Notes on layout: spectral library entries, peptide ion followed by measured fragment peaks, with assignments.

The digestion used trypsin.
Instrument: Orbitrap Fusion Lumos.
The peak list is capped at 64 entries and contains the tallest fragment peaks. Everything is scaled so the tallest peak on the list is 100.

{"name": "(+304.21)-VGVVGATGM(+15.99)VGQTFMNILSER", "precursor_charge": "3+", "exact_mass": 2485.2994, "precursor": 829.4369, "moz": [212.102,226.822,230.170,233.180,240.136,282.145,305.214,306.110,330.224,358.734,388.288,390.304,391.192,394.255,397.171,404.281,418.298,435.771,444.776,451.319,461.303,464.282,489.336,504.279,522.358,531.382,537.800,552.366,560.372,564.403,597.233,615.246,617.358,620.376,659.439,669.424,716.462,741.519,766.476,784.559,787.495,790.481,791.399,791.900,810.541,843.352,844.358,853.471,862.445,875.567,888.547,903.565,945.566,1009.511,1054.590,1092.601,1110.562,1191.678,1238.623,1277.623,1278.613,1279.599,1295.635,1394.701], "intensity": [7,41,5,4,3,4,12,4,4,19,3,13,8,4,13,6,48,16,5,65,4,30,10,11,20,59,9,20,20,8,7,5,3,12,17,4,24,27,100,34,17,46,17,23,25,7,10,12,8,8,7,24,7,17,4,8,13,3,6,4,5,4,32,4], "assignment": ["","","","","","","cleaved tag","internal TGM(+15.99)","","","","","y3","","","b1","","","","","b2","","","y4","","","","","b3","","","","y5","","b4","","b5","","","","b6","","","","","","","","y7","","b7","","b8","y8","","b9","y9","b10","y10","y11-H2O","y11-NH3","","y11","y12"]}
Est. probability: 0.99

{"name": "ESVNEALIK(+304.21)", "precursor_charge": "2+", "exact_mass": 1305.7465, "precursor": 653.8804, "moz": [214.118,217.082,226.083,226.818,226.833,230.170,244.093,249.226,298.140,301.151,305.215,315.129,333.661,367.161,388.286,397.173,412.182,413.166,428.213,430.192,450.318,450.726,451.320,466.192,541.223,542.202,559.238,564.404,621.887,647.369,677.488,745.421,748.522,877.561,974.560,991.604,1086.646,1106.937,1141.936,1242.994], "intensity": [5,4,5,56,9,5,16,3,10,5,11,24,3,4,4,4,7,3,4,5,5,4,100,3,11,3,3,71,9,5,48,6,30,8,4,5,5,4,4,4], "assignment": ["internal VN","b2","internal NE-H2O","","","","internal NE","","b3-H2O","internal SVN","cleaved tag","internal NEA","","","","","b4-H2O","b4-NH3","internal NEAL","b4","","","y1","","b5-H2O","b5-NH3","b5","y2","","","y3","","y4","y5","","y6","","","",""]}
Est. probability: 0.99

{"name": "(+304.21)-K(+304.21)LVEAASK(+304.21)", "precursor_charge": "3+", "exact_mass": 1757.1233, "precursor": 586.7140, "moz": [226.810,226.826,230.170,233.181,246.159,281.403,282.448,305.215,323.226,327.118,342.047,368.658,376.286,388.288,392.251,411.808,425.804,451.319,462.910,475.336,538.350,539.858,548.372,554.368,575.378,609.388,610.898,637.397,680.426,681.415,727.969,737.511,745.337,799.007,800.003,800.428,800.515,802.510,809.469,889.593,908.534,944.613,950.606,953.614,1010.592,1014.619,1015.615,1017.597,1021.625,1063.662,1078.714,1313.016,1434.731,1435.863,1439.859,1441.881,1443.883,1445.893,1449.896,1531.992], "intensity": [21,100,26,10,7,7,6,24,24,11,6,6,6,15,7,11,25,46,7,13,20,27,10,50,17,13,10,10,16,7,8,10,14,10,51,13,48,56,23,7,10,6,9,8,21,8,10,7,16,8,7,7,10,10,21,24,26,12,9,7], "assignment": ["","","","","","","","cleaved tag","","","","","","","","","b2²⁺","y1","","b3²⁺","y2","b4²⁺","","","b5²⁺","y3","b6²⁺","","y4","","","b1","","","","","","","y5","","y6","","","","","","","","y7","","b4","","","","","","","","",""]}
Est. probability: 0.99